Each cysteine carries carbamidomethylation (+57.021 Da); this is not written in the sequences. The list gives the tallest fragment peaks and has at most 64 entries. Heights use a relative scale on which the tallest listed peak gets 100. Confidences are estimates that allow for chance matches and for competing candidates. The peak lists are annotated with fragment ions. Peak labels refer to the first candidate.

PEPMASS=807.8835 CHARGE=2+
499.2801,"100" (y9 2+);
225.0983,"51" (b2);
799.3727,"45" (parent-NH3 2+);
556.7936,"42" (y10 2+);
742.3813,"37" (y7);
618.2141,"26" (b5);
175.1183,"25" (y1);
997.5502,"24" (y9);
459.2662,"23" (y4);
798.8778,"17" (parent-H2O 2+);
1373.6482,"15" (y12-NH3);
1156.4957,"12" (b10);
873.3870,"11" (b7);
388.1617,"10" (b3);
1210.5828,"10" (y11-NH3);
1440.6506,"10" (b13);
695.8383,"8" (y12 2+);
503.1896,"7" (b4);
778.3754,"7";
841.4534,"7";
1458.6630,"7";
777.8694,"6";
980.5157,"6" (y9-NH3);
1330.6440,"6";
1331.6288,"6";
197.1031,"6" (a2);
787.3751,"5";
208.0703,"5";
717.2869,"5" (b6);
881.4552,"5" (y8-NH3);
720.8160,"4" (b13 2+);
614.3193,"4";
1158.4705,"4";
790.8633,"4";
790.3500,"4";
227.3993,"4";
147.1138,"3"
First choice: SHYDDVRPGEVGQR (99%)
Modifications: none
Calculated mass: 1613.7546 Da
Mass error: -1.4 ppm
Share of listed intensity explained: 87%
Observed mass: 1613.752 Da
Specificity: one end was not made by the enzyme
Residues whose order the peaks leave open: S1-H2, P8-E10, V11-Q13

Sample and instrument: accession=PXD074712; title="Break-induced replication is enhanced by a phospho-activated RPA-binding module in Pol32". Organisms in this study: Escherichia coli and Saccharomyces cerevisiae. Sample conditions: material: recombinant Trx-Pol32 RBM (aa 248-264) fusion protein expressed in E. coli; treatment: in vitro kinase reaction with TAP-tagged Cdc7. Peptides were generated by digestion with trypsin. Fragmentation by HCD; spectra measured on Orbitrap Exploris 480.